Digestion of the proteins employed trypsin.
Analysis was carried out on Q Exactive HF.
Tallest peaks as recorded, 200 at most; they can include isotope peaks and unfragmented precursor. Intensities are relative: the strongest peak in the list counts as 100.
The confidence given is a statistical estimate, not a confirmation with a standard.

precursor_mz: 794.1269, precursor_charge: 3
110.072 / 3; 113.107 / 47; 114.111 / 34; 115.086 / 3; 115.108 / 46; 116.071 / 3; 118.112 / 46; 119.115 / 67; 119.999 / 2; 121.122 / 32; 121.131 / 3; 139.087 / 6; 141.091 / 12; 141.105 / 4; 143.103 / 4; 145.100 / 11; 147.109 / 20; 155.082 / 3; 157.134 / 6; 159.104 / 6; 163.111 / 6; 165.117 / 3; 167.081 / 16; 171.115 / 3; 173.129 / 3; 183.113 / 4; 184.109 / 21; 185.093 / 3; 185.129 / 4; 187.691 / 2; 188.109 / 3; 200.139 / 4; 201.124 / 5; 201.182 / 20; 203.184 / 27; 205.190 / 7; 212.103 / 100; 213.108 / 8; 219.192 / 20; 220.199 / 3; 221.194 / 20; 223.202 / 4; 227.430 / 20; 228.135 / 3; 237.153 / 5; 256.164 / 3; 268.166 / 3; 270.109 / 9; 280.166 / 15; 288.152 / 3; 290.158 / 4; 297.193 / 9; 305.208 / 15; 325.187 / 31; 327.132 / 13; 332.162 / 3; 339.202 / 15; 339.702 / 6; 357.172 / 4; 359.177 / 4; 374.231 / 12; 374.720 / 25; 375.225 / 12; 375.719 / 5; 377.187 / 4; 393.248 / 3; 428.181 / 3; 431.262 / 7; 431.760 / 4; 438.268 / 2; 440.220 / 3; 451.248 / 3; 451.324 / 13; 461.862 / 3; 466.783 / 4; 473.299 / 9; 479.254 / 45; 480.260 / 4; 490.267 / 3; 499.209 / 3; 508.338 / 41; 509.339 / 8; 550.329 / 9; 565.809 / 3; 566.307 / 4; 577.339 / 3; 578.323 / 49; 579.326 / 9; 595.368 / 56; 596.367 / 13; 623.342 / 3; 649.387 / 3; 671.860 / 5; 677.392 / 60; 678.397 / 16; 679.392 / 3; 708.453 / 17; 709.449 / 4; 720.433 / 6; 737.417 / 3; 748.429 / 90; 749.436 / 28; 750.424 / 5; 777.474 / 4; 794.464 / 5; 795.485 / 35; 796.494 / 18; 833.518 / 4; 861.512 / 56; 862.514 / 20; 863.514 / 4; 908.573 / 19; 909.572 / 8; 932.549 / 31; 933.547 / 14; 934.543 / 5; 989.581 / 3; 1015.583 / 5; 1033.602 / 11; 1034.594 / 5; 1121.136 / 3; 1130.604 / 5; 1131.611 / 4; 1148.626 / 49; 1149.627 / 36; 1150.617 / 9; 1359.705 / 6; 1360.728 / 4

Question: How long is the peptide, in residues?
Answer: Peptide length = 17 residues.

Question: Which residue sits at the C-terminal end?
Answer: Lysine (K).

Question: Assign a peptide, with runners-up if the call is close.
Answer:
  [iTRAQ8plex]-C[Propionamide]VVALATDPNILSLSGK[iTRAQ8plex], 90%

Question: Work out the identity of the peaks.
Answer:
- reporter ion, 113.107
- reporter ion, 114.111
- reporter ion, 115.108
- reporter ion, 118.112
- reporter ion, 119.115
- reporter ion, 121.122
- internal AL-CO, 157.134
- internal LS-CO, 173.129
- internal LS-H2O, 183.113
- internal PN-CO, 184.109
- internal AL, 185.129
- internal NI-CO, 200.139
- internal LS, 201.124
- internal PN, 212.103
- internal PN iso1, 213.108
- internal NI, 228.135
- internal ALA, 256.164
- internal SLS, 288.152
- intact tag, 305.208
- internal PNI, 325.187
- internal PNIL, 438.268
- y1, 451.324
- b1, 479.254
- b1 iso1, 480.260
- y2, 508.338
- y2 iso1, 509.339
- a2, 550.329
- b2, 578.323
- b2 iso1, 579.326
- y3, 595.368
- y3 iso1, 596.367
- a3, 649.387
- b3, 677.392
- b3 iso1, 678.397
- y4, 708.453
- a4, 720.433
- b4, 748.429
- b4 iso1, 749.436
- y5-H2O, 777.474
- a5, 833.518
- b5, 861.512
- b5 iso1, 862.514
- b5 iso2, 863.514
- y6, 908.573
- y6 iso1, 909.572
- b6, 932.549
- b6 iso1, 933.547
- b6 iso2, 934.543
- b7-H2O, 1015.583
- b7, 1033.602
- b8-H2O, 1130.604
- b8-H2O iso1, 1131.611
- b8, 1148.626
- b8 iso1, 1149.627
- b10, 1359.705

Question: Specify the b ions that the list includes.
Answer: b1, b2, b3, b4, b5, b6, b7, b8 and b10.

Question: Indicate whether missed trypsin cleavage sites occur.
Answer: No, none.

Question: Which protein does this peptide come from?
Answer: Dehydrogenase/reductase 1 (DHRS1, A0A452DXW0), residues 235 to 251.

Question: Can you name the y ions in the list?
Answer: y1, y2, y3, y4 and y6.